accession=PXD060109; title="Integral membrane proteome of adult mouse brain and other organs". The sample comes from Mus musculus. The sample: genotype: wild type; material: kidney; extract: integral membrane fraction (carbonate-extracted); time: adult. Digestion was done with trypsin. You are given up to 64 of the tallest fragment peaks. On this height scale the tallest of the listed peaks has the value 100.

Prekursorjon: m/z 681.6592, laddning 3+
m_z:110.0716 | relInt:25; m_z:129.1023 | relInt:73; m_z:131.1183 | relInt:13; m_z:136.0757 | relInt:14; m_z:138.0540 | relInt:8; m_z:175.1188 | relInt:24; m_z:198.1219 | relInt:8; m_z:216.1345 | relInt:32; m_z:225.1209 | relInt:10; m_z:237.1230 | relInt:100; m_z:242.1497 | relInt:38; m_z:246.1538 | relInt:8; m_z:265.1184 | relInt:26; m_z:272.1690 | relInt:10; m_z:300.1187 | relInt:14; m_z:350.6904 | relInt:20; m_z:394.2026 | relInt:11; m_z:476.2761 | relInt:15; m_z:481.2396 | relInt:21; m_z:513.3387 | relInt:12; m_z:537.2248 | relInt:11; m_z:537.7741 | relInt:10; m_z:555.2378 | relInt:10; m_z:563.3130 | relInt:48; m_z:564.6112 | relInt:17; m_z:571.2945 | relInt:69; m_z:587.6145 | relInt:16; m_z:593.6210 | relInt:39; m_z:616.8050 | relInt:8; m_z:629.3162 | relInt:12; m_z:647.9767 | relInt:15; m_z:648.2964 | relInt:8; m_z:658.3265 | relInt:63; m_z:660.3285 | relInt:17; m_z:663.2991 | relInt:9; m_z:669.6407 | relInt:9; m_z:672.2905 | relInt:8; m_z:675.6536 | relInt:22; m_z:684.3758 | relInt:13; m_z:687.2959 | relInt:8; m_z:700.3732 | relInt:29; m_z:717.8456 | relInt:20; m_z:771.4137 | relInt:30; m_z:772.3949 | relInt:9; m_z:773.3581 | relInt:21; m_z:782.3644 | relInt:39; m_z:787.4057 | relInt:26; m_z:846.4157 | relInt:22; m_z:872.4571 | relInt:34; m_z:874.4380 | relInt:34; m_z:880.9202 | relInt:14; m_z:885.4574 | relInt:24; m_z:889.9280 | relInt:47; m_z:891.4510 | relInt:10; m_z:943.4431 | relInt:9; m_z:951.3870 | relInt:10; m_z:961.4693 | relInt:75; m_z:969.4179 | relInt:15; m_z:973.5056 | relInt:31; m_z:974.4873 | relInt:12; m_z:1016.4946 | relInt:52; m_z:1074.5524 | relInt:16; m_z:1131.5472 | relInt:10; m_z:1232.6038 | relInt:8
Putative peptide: TYSKEDSGTISSSHSTLSR, probability 0.99
Modifications: none
Chemical formula: C83H135N25O35
Monoisotopic mass: 2041.9552 Da
Backbone bonds with an ion: 15 of 18
Protein match: Ankyrin repeat and SAM domain-containing protein 4B (Anks4b, Q8K3X6)
Residues: 164-182
Protein's organism: Mus musculus
Assignments:
ion	m/z
imm H	110.07
imm Y	136.08
y1	175.12
internal-SK-H2O	198.12
internal-SK	216.13
a2	237.12
b2	265.12
y6++	350.69
y7++	394.20
y4	476.28
y9++	481.24
y10++	537.77
y5	563.31
y16+++	564.61
y17+++	593.62
y12++	616.81
y18+++	647.98
y13++	660.33
b13-H2O++	663.30
b13++	672.29
parent-H2O+++	675.65
y6	700.37
y14++	717.85
y15-H2O++	773.36
y15++	782.36
y7	787.41
y16++	846.42
y8	874.44
y17-H2O++	880.92
y17++	889.93
y9	961.47
b9	969.42
y10	1074.55
y12	1232.60
Likely co-fragmented peptide: ETSATTLSPGAGNR, charge 2, m/z 681.34; its peaks: y6 571.29, y7 658.33, y8 771.41, y9 872.46, y10 973.51, b11 1016.49